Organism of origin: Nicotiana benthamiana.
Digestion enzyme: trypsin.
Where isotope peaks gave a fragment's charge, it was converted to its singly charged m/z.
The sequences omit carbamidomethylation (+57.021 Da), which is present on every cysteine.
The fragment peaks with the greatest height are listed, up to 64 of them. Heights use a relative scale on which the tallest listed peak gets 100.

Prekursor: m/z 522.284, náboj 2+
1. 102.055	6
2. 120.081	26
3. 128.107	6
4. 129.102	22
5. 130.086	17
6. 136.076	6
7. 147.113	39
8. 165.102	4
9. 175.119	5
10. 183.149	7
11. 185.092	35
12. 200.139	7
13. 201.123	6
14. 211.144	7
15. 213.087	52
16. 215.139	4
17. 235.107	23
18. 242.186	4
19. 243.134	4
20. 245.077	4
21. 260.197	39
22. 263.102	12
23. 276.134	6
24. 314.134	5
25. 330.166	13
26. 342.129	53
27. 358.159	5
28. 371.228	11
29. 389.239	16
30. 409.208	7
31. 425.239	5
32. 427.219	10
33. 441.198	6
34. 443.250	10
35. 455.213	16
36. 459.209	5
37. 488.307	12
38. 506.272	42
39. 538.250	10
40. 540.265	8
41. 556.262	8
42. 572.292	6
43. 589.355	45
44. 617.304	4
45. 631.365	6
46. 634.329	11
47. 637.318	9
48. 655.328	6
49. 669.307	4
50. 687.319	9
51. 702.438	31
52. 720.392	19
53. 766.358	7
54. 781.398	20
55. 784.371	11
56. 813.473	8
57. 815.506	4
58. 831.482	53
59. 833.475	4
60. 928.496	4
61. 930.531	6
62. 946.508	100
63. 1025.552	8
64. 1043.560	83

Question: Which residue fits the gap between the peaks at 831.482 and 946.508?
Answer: Between the peaks lies a gap of 115.026, matching aspartate (D), for which the residue mass is 115.027.

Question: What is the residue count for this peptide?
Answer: 9 amino acid residues.

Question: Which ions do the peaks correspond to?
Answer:
  946.508 y8
  1043.560 parent
  831.482 y7
  342.129 b3
  213.087 b2
  589.355 y5
  260.197 y2
  147.113 y1
  185.092 a2
  702.438 y6
  129.102 y1-H2O
  130.086 y1-NH3
  389.239 y3
  455.213 b4
  330.166 internal TVE
  488.307 y4
  784.371 b7
  371.228 y3-H2O
  443.250 internal EITV
  427.219 a4
  538.250 b5-H2O
  637.318 b6-H2O
  813.473 y7-H2O
  556.262 b5
  766.358 b7-H2O
  102.055 E immonium
  201.123 internal TV
  655.328 b6
  459.209 internal DEIT
  358.159 internal DEI
  314.134 a3
  215.139 internal IT
  245.077 internal DE
  243.134 internal EI
  242.186 y2-H2O
  928.496 y8-H2O

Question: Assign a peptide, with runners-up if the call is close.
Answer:
1) PDEITVEIK: very high

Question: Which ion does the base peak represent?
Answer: m/z: 946.508 | Ion: y8 | Description: the last 8 residues (DEITVEIK), charge 1+

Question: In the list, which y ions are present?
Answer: y1, y2, y3, y4, y5, y6, y7 and y8.

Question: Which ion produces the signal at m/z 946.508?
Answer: m/z: 946.508 | Ion: y8 | Description: the last 8 residues (DEITVEIK), charge 1+